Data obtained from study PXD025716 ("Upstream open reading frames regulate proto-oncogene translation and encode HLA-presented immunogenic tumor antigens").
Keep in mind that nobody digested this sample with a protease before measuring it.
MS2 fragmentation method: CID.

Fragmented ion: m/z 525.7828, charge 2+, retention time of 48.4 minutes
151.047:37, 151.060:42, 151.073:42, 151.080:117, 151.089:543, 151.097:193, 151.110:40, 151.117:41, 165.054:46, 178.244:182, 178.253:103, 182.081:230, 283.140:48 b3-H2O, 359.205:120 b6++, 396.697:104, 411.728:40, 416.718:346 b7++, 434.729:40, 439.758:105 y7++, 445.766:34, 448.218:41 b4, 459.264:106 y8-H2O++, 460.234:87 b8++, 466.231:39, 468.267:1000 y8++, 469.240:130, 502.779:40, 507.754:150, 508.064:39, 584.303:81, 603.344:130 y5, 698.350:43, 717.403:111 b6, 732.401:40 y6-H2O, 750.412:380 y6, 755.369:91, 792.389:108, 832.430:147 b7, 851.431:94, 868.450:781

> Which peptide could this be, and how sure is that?
DGKFRLDSI - 0.99
Apparently also in the isolation window: VIDQQNGLY (2+), giving 182.081: y1 | 466.231: y4 | 584.303: b5 | 698.350: b6 | 755.369: b7 | 868.450: b8